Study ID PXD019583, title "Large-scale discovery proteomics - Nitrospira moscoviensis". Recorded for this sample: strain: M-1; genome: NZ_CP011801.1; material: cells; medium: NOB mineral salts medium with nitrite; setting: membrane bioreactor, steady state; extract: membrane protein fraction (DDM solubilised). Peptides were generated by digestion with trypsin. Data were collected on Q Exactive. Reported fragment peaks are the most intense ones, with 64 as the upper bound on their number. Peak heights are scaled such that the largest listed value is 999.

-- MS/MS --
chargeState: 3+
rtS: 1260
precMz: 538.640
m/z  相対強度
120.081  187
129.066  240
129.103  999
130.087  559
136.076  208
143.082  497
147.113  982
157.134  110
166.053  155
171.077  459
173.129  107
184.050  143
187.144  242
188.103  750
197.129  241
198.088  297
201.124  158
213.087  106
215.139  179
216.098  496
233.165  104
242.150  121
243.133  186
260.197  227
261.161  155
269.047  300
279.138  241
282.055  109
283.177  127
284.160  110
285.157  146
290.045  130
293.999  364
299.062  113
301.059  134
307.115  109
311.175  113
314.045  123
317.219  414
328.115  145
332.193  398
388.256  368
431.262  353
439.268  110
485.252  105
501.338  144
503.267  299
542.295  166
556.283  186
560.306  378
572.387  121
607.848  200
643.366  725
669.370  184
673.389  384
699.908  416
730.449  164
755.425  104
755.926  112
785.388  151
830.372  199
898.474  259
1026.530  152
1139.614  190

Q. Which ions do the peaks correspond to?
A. y1 at 147.11, y2 at 260.20, y3 at 317.22, y4 at 388.26, y5 at 501.34, y8 at 730.45, y13 2+ at 607.85, y14 2+ at 643.37, y15 2+ at 699.91, b2 at 216.10, y1-H2O at 129.10, y1-NH3 at 130.09, b2-H2O at 198.09, b3-H2O at 311.18, a2 at 188.10, LAG internal at 242.15

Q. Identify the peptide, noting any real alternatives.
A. NTLAARAADGTALAGLK (firm)

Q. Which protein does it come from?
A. Multifunctional fusion protein (rplJL, A0A0K2G9H7), residues 55 to 71.

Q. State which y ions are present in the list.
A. y1, y2, y3, y4, y5, y8, y13, y14 and y15.

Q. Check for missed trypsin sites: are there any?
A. The sequence shows 1: after R6.